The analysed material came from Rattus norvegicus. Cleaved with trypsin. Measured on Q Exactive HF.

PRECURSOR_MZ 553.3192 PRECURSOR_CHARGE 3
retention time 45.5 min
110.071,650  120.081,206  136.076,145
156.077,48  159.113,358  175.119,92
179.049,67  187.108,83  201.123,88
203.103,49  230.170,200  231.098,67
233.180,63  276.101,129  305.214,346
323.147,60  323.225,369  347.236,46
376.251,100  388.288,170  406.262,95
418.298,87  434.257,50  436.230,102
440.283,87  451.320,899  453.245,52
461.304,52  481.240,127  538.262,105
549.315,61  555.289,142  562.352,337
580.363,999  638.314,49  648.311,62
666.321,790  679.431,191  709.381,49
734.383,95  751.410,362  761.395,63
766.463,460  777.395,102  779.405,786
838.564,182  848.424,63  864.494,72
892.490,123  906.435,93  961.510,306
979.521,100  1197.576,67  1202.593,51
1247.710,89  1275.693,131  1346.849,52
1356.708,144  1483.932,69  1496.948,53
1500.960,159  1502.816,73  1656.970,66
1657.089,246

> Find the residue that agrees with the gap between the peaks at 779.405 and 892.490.
The peaks are 113.085 apart, matching leucine or isoleucine (L/I) with residue mass 113.084.

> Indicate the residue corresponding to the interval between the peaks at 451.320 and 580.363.
gap=129.043; residue=glutamate (E); residue mass=129.043

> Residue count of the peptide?
Residue count: 12.

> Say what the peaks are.
H immonium = 110.071, internal SV-CO = 159.113, internal SV = 187.108, internal IS = 201.123, a2 = 203.103, b2 = 231.098, intact tag = 305.214, internal HGQ = 323.147, internal LHGQ = 436.230, y1 = 451.320, a4 = 453.245, b4 = 481.240, b5 = 538.262, y2-H2O = 562.352, y2 = 580.363, b6-H2O = 648.311, b6 = 666.321, y3 = 679.431, a7 = 751.410, b7-H2O = 761.395, y4 = 766.463, b7 = 779.405, a8 = 864.494, b8 = 892.490, b9-H2O = 961.510, b9 = 979.521

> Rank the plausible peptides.
TELHGQLISVEK[TMTpro] - very strong

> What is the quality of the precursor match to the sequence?
Using the theoretical m/z of 553.3197, one obtains an error of -0.8 ppm.

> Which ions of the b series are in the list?
b2, b4, b5, b6, b7, b8 and b9.

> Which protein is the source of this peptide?
SAFB-like transcription modulator (Sltm, A0A0G2K904), residues 450 to 461 (other genes whose proteins hold it: 1).

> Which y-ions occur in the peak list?
y1, y2, y3 and y4.